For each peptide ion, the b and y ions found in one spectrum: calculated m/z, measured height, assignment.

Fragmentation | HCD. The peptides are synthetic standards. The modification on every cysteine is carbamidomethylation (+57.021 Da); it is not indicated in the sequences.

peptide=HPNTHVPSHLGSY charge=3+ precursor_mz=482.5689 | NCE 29
182.08/16[y1] 235.12/11[b2] 269.11/9[y2]
294.14/86[b5++] 326.13/2[y3] 343.67/26[b6++]
380.68/12[y7++] 430.22/3[y8++] 435.71/12[b8++]
450.21/17[b4] 504.24/18[b9++] 549.27/11[y10++]
560.79/2[b10++] 576.28/13[y5] 587.27/79[b5]
654.82/25[y12++] 663.31/4[y6] 686.34/15[b6]
760.36/100[y7] 859.43/8[y8]

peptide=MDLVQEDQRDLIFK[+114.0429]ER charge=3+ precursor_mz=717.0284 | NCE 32
175.12/7[y1] 247.07/49[b2] 304.16/2[y2]
347.19/1[y4++] 360.16/35[b3] 459.23/3[b4]
546.30/5[y3] 595.84/2[y8++] 615.77/2[b10++]
659.86/51[y9++] 693.37/19[y4] 717.38/20[y10++]
781.90/27[y11++] 806.45/9[y5] 845.93/100[y12++]
895.46/63[y13++] 919.54/7[y6] 952.01/36[y14++]
1009.52/39[y15++] 1034.56/4[y7] 1230.54/1[b10]
1343.63/1[b11]

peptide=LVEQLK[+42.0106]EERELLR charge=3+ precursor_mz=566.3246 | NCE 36
175.12/11[y1] 213.16/8[b2] 288.20/1[y2]
343.72/3[y5++] 401.29/3[y3] 408.24/6[y6++]
472.76/5[y7++] 530.33/2[y4] 557.81/13[y8++]
614.36/16[y9++] 678.39/23[y10++] 686.43/2[y5]
742.91/100[y11++] 792.44/29[y12++]

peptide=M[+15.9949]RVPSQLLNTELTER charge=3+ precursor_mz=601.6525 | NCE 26
175.12/4[y1] 294.15/2[b5++] 304.16/3[y2]
358.18/18[b6++] 374.70/3[y6++] 403.21/10[b3]
405.21/14[y3] 414.72/73[b7++] 431.72/5[y7++]
471.27/21[b8++] 488.26/9[y8++] 518.29/25[y4]
528.29/7[b9++] 544.80/6[y9++] 578.81/12[b10++]
587.30/7[b5] 643.33/4[b11++] 647.34/27[y5]
715.36/65[b6] 748.38/40[y6] 750.40/3[b13++]
828.44/71[b7] 862.43/100[y7] 941.52/18[b8]
975.51/27[y8] 1055.57/4[b9] 1088.59/8[y9]

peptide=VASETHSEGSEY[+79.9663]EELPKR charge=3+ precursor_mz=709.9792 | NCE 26
171.11/26[b2] 175.12/8[y1] 257.18/3[y4++]
258.14/4[b3] 303.21/2[y2] 321.70/6[y5++]
386.22/3[y6++] 387.19/2[b4] 400.27/46[y3]
488.24/1[b5] 507.74/8[y7++] 513.35/14[y4]
557.74/2[b11++] 572.26/5[y8++] 615.77/5[y9++]
625.29/5[b6] 642.39/13[y5] 644.28/11[y10++]
679.25/7[b12++] 708.81/3[y11++] 712.33/1[b7]
743.77/11[b13++] 752.32/18[y12++] 771.44/8[y6]
808.29/21[b14++] 820.85/21[y13++] 841.37/6[b8]
864.84/4[b15++] 871.38/24[y14++] 898.39/3[b9]
935.90/7[y15++] 979.41/100[y16++] 985.42/2[b10]
1014.47/9[y7] 1014.93/38[y17++] 1114.46/8[b11]
1143.51/1[y8] 1287.56/3[y10] 1486.54/2[b13]
1615.58/2[b14]

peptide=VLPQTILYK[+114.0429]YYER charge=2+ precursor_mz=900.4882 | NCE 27
175.12/2[y1] 213.16/3[b2] 304.16/2[y2]
467.22/3[y3] 539.32/1[b5] 630.29/4[y4]
652.40/2[b6] 745.89/1[y10++] 794.41/100[y11++]
850.95/5[y12++] 872.43/7[y5] 1035.49/14[y6]
1148.57/16[y7] 1261.66/6[y8] 1362.71/13[y9]
1490.76/1[y10] 1587.82/7[y11]

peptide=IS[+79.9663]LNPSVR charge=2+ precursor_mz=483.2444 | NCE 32
175.12/14[y1] 229.64/8[y4++] 274.19/2[y2]
281.09/7[b2] 286.66/5[y5++] 361.22/4[y3]
458.27/100[y4] 572.32/42[y5] 685.40/21[y6]
852.40/8[y7]

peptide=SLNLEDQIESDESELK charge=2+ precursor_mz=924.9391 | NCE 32
147.11/17[y1] 201.12/62[b2] 260.20/20[y2]
315.17/100[b3] 389.24/7[y3] 428.25/22[b4]
476.27/29[y4] 557.29/10[b5] 605.31/25[y5]
672.32/6[b6] 720.34/19[y6] 800.38/8[b7]
807.37/49[y7] 936.42/82[y8] 1049.50/44[y9]
1177.56/20[y10] 1292.59/59[y11] 1421.63/44[y12]
1648.75/4[y14]

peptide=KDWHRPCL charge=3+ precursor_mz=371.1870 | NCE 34
132.10/55[y1] 244.13/14[b2] 284.14/3[b4++]
292.13/73[y2] 341.68/100[y5++] 362.19/12[b5++]
389.19/64[y3] 410.71/11[b6++] 430.21/3[b3]
434.72/26[y6++] 490.73/7[b7++] 492.23/45[y7++]
545.29/94[y4] 567.27/14[b4] 682.35/85[y5]
723.37/3[b5]

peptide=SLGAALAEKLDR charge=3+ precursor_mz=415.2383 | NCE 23
175.12/3[y1] 201.12/16[b2] 258.14/1[b3]
366.21/1[y6++] 403.23/2[y3] 422.75/4[y7++]
458.27/7[y8++] 493.79/4[y9++] 522.30/100[y10++]
531.32/2[y4] 578.84/2[y11++] 660.37/2[y5]
731.40/4[y6]

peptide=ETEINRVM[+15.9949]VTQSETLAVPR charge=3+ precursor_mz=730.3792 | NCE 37
175.12/69[y1] 186.12/9[y3++] 231.10/19[b2]
272.17/69[y2] 360.14/11[b3] 371.24/22[y3]
442.28/68[y4] 555.36/55[y5] 656.41/87[y6]
743.37/21[b6] 785.45/41[y7] 842.44/12[b7]
858.96/12[y15++] 872.48/100[y8] 915.50/17[y16++]
1000.54/41[y9] 1101.59/30[y10] 1200.66/10[y11]

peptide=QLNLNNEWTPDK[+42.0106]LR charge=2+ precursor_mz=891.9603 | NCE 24
175.12/7[y1] 242.15/16[b2] 288.20/7[y2]
356.19/13[b3] 458.31/9[y3] 469.28/8[b4]
573.34/2[y4] 583.32/5[b5] 670.39/100[y5]
697.36/3[b6] 714.37/2[y11++] 771.44/55[y6]
826.41/5[b7] 827.93/1[y13++] 957.52/44[y7]
1012.48/4[b8] 1086.56/17[y8] 1113.53/9[b9]
1200.60/25[y9] 1314.64/32[y10] 1325.61/2[b11]
1427.73/11[y11] 1541.77/12[y12] 1608.80/1[b13]

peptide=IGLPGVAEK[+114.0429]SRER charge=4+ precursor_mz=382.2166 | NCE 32
171.11/5[b2] 175.12/8[y1] 274.15/2[y4++]
284.20/5[b3] 304.16/2[y2] 395.22/15[y5++]
414.89/15[y10+++] 438.27/12[b5] 459.74/23[y6++]
495.26/100[y7++] 537.34/1[b6] 544.79/13[y8++]
547.29/1[y4] 573.30/38[y9++] 621.83/21[y10++]

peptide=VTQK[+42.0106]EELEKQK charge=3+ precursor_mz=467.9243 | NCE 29
138.09/3[y2++] 147.11/9[y1] 201.12/17[b2]
275.17/7[y2] 323.20/4[y5++] 403.27/11[y3]
452.24/5[y7++] 499.29/2[b4] 532.31/13[y4]
537.30/34[y8++] 601.32/29[y9++] 628.33/4[b5]
645.39/10[y5] 651.85/100[y10++] 757.37/4[b6]
774.44/10[y6] 903.48/18[y7] 1073.58/19[y8]